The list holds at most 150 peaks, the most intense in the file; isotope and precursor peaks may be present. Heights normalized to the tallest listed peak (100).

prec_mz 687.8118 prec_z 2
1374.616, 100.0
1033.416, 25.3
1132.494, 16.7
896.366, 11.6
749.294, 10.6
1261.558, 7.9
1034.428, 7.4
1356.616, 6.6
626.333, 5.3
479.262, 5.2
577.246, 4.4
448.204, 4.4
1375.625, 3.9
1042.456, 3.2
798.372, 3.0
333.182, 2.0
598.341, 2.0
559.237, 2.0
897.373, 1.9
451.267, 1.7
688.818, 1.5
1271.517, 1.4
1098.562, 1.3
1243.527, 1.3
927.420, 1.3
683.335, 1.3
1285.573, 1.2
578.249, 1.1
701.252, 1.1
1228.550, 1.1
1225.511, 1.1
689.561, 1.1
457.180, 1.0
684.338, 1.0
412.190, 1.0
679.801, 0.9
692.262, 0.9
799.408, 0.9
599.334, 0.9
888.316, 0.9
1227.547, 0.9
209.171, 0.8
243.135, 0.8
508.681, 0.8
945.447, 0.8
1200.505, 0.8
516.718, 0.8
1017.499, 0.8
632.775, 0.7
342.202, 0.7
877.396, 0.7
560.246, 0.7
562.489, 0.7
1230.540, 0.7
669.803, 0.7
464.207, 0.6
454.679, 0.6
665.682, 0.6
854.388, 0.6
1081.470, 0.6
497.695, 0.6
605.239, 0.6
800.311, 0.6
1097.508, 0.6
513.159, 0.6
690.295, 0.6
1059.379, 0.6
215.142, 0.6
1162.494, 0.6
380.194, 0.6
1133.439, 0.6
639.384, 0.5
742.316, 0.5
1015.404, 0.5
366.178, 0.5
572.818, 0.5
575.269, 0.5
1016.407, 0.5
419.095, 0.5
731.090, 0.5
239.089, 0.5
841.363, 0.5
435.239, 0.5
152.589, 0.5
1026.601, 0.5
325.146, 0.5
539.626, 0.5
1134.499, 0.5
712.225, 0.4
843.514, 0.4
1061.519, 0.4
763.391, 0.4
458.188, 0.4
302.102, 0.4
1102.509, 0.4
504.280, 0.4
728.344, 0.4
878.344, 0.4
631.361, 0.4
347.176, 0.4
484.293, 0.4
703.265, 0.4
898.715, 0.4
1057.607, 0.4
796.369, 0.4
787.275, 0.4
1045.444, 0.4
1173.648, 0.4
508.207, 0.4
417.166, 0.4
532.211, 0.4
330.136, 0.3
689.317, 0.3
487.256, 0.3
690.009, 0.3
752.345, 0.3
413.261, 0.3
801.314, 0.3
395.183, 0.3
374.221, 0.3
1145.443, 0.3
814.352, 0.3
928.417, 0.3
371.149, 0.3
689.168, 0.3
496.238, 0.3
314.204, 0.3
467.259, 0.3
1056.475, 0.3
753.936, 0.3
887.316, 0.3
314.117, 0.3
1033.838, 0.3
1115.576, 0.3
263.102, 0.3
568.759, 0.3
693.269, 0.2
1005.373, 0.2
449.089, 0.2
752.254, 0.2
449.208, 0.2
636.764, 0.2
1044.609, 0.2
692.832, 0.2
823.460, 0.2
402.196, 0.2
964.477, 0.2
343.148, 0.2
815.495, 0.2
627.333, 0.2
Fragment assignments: 1374.62: prec, 1033.42: y(9), 1132.49: y(10), 896.37: y(8), 749.29: y(7), 1034.43: y(9)+i, 626.33: b(5), 479.26: b(4), 577.25: y(5), 448.20: y(4), 1375.63: prec+i, 1042.46: b(9), 798.37: b(7), 333.18: y(3), 559.24: y(5)-18, 897.37: y(8)+i, 451.27: a(4), 1243.53: y(11)-18, 927.42: b(8), 578.25: y(5)+i, 457.18: internal HFGD, 243.14: b(2), 342.20: b(3), 464.21: b(8)^2, 1081.47: b(10)-18, 215.14: a(2), 1015.40: y(9)-18, 366.18: internal EVH, 1016.41: y(9)-18+i, 458.19: internal HFGD+i, 878.34: y(8)-18, 508.21: y(9)-18^2, 928.42: b(8)+i, 314.20: a(3), 449.21: y(4)+i, 627.33: b(5)+i
Shortlist:
1) IEVHFGDEN(+0.98)GEK, firm
Elemental formula: C59H87N15O23
Calculated mass: 1373.6099 Da
Neutral mass: 1373.609 Da
Residues the ladder does not order: I1-E2, G6-D7, G10-K12

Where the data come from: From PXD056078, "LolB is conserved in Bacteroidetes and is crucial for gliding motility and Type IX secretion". Sample origin: Flavobacterium johnsoniae. Digestion enzyme: trypsin. Instrument used: timsTOF Pro.